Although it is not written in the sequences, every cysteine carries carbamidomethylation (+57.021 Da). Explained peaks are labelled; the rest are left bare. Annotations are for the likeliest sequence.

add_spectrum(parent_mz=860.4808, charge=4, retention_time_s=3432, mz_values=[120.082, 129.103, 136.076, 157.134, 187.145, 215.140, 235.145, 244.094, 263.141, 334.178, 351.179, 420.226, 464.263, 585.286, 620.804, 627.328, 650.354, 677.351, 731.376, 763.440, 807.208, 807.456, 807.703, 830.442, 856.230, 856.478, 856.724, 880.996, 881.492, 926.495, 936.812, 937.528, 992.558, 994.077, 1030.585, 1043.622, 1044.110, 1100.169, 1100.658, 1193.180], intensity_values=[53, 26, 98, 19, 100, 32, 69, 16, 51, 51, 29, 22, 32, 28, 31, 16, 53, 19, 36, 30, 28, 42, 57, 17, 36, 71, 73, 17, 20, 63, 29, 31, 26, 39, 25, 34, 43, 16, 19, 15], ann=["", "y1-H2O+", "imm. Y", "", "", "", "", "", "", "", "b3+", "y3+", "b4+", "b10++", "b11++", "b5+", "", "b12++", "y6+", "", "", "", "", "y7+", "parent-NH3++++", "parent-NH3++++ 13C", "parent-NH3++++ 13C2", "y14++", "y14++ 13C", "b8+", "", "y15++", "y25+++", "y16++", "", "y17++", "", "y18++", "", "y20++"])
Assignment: VNHLYADLQDALVILQLYERIKVPVDWSK
ID confidence: 90%
Monoisotopic mass: 3437.8711 Da
Error: +6.7 ppm
Intensity explained: 53%
Bond coverage: 14 of 28
Protein: Plastin-3 (PLS3, P13797)
Taxon: Homo sapiens
Residues the ladder does not order: V1-H3, A6-L8, Q16-K22, P24-D26, W27-K29

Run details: The sample comes from Homo sapiens. The experiment used HCD for fragmentation.